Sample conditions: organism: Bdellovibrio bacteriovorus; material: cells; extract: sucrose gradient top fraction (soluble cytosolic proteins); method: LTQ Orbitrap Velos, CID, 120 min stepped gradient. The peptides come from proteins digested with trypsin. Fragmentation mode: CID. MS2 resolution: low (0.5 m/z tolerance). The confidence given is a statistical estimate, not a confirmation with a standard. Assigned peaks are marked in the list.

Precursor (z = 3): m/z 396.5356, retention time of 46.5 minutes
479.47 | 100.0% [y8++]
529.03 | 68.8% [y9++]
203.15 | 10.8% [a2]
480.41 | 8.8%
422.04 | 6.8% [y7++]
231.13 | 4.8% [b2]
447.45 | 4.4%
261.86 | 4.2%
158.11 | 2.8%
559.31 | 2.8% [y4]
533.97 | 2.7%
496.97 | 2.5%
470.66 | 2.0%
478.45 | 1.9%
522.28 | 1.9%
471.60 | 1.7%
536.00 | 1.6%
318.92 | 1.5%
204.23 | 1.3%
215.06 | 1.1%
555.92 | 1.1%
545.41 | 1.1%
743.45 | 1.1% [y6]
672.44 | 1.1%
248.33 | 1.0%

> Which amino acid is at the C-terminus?
Lysine [K].

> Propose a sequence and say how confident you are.
* MVDVALHM(ox)QK (firm)

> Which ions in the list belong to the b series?
b2.

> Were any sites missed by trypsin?
Missed cleavages: none.

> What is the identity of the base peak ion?
It is y8++ at m/z 479.47: the last 8 residues (DVALHMQK), charge 2+.